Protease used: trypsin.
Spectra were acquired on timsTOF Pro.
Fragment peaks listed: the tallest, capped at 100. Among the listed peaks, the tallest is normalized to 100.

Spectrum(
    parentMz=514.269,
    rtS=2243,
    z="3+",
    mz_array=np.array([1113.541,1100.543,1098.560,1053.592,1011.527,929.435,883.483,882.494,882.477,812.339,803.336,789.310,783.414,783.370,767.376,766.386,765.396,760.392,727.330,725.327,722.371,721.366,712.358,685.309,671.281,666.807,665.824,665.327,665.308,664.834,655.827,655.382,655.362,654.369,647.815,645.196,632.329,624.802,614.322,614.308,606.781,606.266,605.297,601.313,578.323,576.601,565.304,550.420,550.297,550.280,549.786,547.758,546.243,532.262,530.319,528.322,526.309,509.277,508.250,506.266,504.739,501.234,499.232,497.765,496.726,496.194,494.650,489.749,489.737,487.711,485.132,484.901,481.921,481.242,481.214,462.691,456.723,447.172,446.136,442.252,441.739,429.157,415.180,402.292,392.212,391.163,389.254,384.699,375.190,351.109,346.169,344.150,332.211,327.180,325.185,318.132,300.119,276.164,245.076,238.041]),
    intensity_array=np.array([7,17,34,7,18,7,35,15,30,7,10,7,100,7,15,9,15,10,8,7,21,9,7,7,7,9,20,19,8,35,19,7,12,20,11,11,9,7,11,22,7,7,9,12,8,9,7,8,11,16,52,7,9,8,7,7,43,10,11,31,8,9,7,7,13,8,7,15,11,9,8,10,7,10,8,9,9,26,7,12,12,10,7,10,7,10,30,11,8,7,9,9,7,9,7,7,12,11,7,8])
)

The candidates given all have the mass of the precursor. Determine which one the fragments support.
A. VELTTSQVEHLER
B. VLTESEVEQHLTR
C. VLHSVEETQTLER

Which one? B, VLTESEVEQHLTR. Counting the matched b and y ions gives 3 for A, 15 for B and 2 for C.

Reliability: near certain
Fragment annotation: y6 (783.414), y9^2+ (549.786), y4 (526.309), y11^2+ (664.834), y9 (1098.560), y8^2+ (506.266), y7 (882.477), y3 (389.254), int(TESE) (447.172), y10^2+ (614.308), y5 (654.369), y11-18^2+ (655.827), y8 (1011.527), y6-18 (765.396), y7^2+ (441.739), int(TES-18) (300.119), int(EQHL) (508.250), y2 (276.164), y4-17 (509.277), y10-18^2+ (605.297), y12^2+ (721.366), y6-17 (766.386), int(TES) (318.132), b11-17^2+ (624.802), y12-18^2+ (712.358), y6^2+ (392.212)